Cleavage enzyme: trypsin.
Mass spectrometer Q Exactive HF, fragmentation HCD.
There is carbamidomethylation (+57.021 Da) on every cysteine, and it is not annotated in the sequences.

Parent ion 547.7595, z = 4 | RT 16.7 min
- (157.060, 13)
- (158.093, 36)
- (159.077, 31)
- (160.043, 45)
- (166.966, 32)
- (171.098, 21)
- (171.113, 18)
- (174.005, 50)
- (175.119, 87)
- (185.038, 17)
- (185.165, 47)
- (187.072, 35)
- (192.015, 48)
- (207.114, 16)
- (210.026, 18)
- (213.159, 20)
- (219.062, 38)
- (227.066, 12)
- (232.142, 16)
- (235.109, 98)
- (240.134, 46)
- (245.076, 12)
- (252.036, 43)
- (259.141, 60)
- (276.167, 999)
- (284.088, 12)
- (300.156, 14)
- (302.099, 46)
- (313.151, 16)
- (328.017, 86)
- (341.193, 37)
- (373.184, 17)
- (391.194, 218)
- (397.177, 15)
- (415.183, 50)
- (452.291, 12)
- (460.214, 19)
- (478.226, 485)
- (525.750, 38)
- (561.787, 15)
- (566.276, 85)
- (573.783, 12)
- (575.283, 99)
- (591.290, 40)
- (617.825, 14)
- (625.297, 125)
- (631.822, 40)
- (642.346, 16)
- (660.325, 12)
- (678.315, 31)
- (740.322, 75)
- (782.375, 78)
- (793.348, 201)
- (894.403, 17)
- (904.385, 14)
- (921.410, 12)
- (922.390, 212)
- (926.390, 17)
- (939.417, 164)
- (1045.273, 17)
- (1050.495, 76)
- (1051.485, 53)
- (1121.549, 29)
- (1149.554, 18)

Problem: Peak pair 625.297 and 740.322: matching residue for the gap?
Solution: The step is 115.025; aspartate (D) has residue mass 115.027 and matches it.

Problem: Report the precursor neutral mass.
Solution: 2187.009 Da, i.e. (m/z − 1.00728) × 4.

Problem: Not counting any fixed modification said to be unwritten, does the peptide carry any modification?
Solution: No, nothing to report.

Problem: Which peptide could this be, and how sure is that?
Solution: SPRYSSDEKVLGEDFSDTR - 99%

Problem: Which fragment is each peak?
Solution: 158.09 = y1-NH3, 159.08 = internal GE-CO, 171.10 = b3(2+), 171.11 = internal LG, 175.12 = y1, 185.17 = internal VL-CO, 187.07 = internal GE, 207.11 = internal FS-CO, 213.16 = internal VL, 227.07 = internal DE-H2O, 235.11 = internal FS, 245.08 = internal DE, 259.14 = y2-NH3, 276.17 = y2, 284.09 = internal GED-H2O, 300.16 = internal LGE, 302.10 = internal GED, 313.15 = y5(2+), 341.19 = b3, 373.18 = y3-H2O, 391.19 = y3, 397.18 = b7(2+), 415.18 = internal LGED, 460.21 = y4-H2O, 478.23 = y4, 525.75 = b9(2+), 566.28 = b10-H2O(2+), 575.28 = b10(2+), 591.29 = b5, 625.30 = y5, 631.82 = b11(2+), 678.32 = b6, 740.32 = y6, 782.38 = b14(2+), 793.35 = b7, 894.40 = a8, 904.39 = b8-H2O, 922.39 = b8, 926.39 = y8, 1050.50 = b9, 1149.55 = b10

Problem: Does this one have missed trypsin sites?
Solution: 2: after R3 and K9.